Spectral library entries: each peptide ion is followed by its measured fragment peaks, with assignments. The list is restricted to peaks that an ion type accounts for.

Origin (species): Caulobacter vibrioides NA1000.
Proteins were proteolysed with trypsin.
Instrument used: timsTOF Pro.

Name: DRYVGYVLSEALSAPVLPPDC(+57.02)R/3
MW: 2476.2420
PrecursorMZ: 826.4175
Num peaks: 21
310.211 69 int PVL
335.152 50 y2
483.758 56 b8²⁺
644.279 764 y5
753.878 85 b14-H2O²⁺
754.350 47 b6
754.366 57 b14-NH3²⁺
757.365 101 y6
853.427 72 b7
953.482 999 y8
966.513 92 b8
1024.524 49 y9
1053.537 39 b9
1164.567 124 b10-H2O
1225.626 39 a11
1253.619 316 b11
1366.698 103 b12
1435.725 133 b13-H2O
1453.731 79 b13
1524.766 157 b14
1720.893 96 b16
Estimated confidence: very strong

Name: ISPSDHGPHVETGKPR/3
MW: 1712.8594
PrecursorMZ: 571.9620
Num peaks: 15
534.270 56 y15³⁺
558.339 73 y5
665.335 16 y12²⁺
687.377 75 y6
708.853 34 y13²⁺
748.371 23 y14-H2O²⁺
786.453 37 y7
792.389 15 y15-NH3²⁺
923.506 23 y8
1077.580 92 y10
1214.651 142 y11
1416.698 85 y13
1495.740 63 y14-H2O
1513.751 999 y14
1600.784 217 y15
Estimated confidence: very strong

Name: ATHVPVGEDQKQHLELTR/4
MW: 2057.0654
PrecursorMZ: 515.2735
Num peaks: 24
310.149 610 b3
338.182 236 int THV
379.211 227 int QHL
389.248 273 y3
409.220 676 b4
518.294 693 y4
567.824 190 y9-H2O²⁺
568.314 282 y9-NH3²⁺
605.341 265 b6
631.379 531 y5
768.434 637 y6
896.490 188 y7
933.479 155 b17-H2O²⁺
943.489 239 y16²⁺
1024.591 541 y8
1249.665 168 y10-H2O
1267.672 474 y10
1396.722 163 y11
1435.719 446 y12-H2O
1453.743 979 y12
1552.813 303 y13
1631.836 247 y14-H2O
1649.859 999 y14
2058.074 301 precursor
Estimated confidence: very strong

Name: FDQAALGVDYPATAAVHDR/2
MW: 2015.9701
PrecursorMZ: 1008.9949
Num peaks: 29
263.102 23 b2
315.127 17 int DQA
386.165 47 int DQAA
391.159 69 b3
427.203 63 y3
462.196 83 b4
516.213 21 b5-NH3
526.271 54 y4
533.235 132 b5
597.309 57 y5
618.320 22 a6
628.309 25 b6-H2O
629.298 19 b6-NH3
646.317 97 b6
668.343 18 y6
703.338 71 b7
774.418 19 a8
802.409 21 b8
917.436 20 b9
937.482 146 y9
999.987 33 precursor-H2O²⁺
1100.544 71 y10
1215.574 93 y11
1314.642 32 y12
1371.663 75 y13
1484.746 74 y14
1626.833 24 y16
1754.880 41 y17
2016.974 999 precursor
Estimated confidence: very strong